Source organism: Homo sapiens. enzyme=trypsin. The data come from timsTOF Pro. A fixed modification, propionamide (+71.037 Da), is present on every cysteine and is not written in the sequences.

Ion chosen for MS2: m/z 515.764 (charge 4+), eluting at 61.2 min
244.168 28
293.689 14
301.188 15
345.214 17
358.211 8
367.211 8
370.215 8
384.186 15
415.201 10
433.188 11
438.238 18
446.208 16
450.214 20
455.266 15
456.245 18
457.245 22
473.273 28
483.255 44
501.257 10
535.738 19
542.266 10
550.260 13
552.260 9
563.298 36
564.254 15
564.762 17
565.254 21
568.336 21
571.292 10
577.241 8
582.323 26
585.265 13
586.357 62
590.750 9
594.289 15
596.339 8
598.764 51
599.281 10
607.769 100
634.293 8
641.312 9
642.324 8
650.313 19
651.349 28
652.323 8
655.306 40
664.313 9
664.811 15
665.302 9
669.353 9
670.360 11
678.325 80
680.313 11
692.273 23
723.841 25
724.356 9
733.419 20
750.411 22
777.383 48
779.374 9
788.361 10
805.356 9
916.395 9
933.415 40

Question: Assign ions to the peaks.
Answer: y2 +PK 244.168, y3 +T 345.214, y4 +Q 473.273, y5 +L 586.357, y6 +F 733.419, y6++ 367.211, b4 446.208, b5 +M 577.241, b6 +D 692.273, b7 +L 805.356, b8 +Q 933.415, b9++ +H 535.738, b10++ +G 564.254, b11++ +S 607.769, b12++ +L 664.313, y4-H2O 455.266, y4-NH3 456.245, y5-H2O 568.336, y6-H2O++ 358.211, b8-NH3 916.395, b11-H2O++ 598.764, b12-H2O++ 655.306

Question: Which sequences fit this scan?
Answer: KGEMMDLQHGSLFLQTPK
Match probability: 99%
Alternative assignments: none

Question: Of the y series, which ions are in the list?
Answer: y2, y3, y4, y5 and y6.

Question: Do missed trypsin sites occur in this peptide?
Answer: 1 missed, following K1.

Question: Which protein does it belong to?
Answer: L-lactate dehydrogenase B chain (LDHB, P07195), residues 60 to 77.

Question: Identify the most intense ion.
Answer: The ion at m/z 607.769 is b11++, corresponding to the first 11 residues (KGEMMDLQHGS), charge 2+.